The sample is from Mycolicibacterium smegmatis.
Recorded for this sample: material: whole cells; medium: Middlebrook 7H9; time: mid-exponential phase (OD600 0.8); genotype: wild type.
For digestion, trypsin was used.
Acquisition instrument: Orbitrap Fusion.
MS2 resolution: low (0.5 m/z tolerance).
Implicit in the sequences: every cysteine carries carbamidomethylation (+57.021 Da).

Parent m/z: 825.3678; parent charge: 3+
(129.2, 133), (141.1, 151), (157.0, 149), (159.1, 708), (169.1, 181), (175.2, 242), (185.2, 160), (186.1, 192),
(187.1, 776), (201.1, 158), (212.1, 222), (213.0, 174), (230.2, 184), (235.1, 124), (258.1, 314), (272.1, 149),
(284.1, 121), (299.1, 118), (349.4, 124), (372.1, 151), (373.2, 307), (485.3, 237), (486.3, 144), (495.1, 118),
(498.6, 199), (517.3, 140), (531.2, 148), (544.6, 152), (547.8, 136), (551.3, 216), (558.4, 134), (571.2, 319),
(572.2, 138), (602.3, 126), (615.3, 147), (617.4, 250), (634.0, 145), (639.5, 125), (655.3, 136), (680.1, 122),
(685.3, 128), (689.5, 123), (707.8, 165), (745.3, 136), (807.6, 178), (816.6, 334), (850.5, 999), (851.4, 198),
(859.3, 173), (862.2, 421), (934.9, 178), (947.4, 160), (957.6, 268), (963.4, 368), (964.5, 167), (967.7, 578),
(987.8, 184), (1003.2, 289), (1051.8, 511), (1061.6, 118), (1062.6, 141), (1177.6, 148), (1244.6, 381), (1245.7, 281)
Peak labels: {"349.4": "y3+ +DSK", "175.2": "y3++", "617.4": "y5+ +MH", "987.8": "y9+", "745.3": "y14++", "862.2": "y16++ +PH", "967.7": "y18++ +PN", "1003.2": "y19++ +A", "1051.8": "y20++ +P", "187.1": "b2+ +DA", "258.1": "b3+ +A", "373.2": "b4+ +D", "615.3": "b13++", "680.1": "b14++ +E", "129.2": "y1-H2O+", "169.1": "b2-H2O+", "159.1": "a2+", "230.2": "a3+"}
Proposed sequence: DAADPAPNPHATAEEVEAAMHDSK
Conf.: very high, 99%
Alternative assignments: none close
Monoisotopic mass: 2473.0816 Da; Precursor error: -0.0 ppm; Explained intensity: 38%; Cleavages seen: 12 of 23; Stretches of unproven order: D1-A2, P7-N8, P9-H10, A11-A13, V16-A19, M20-H21, D22-K24